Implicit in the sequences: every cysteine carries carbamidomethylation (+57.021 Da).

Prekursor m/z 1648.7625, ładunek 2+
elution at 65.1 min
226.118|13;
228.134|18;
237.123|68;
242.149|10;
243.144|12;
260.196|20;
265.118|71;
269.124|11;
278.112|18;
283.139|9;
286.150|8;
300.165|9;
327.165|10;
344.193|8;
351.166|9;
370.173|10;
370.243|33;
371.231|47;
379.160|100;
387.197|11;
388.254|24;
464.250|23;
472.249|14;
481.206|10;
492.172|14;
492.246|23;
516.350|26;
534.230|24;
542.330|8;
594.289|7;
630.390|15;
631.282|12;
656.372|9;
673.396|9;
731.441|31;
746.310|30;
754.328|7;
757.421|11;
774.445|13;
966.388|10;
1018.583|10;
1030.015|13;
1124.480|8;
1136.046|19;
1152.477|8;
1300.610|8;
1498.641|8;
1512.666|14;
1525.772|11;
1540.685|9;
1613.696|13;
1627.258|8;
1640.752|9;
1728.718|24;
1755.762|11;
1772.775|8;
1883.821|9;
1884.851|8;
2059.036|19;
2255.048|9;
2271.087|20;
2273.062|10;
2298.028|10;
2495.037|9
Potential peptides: unknown

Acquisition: Proteins were proteolysed with trypsin. Note that fragmentation was by HCD.